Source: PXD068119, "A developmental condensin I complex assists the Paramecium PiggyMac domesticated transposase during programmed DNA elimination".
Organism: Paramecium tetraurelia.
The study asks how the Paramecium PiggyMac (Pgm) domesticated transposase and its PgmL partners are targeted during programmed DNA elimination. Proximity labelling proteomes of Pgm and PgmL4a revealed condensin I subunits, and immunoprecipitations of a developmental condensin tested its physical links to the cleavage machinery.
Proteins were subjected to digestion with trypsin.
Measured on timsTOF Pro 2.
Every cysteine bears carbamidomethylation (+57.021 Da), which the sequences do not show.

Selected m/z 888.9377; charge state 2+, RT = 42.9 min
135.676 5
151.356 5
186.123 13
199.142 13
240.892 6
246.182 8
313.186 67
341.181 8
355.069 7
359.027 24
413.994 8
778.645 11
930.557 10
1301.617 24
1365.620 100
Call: VVNVPTM(ox)GDSITEGDVK (confidence 90%)
Modifications: oxidation on M7
Chemical formula: C74H125N19O29S
Error: -0.2 ppm
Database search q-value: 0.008
Observed mass: 1775.861 Da
Order not fixed by the main ion series: P5-D15, V16-K17
Labelled peaks:
199.142  b2
246.182  y2
313.186  b3
1301.617  y13-CH4SO
1365.620  y13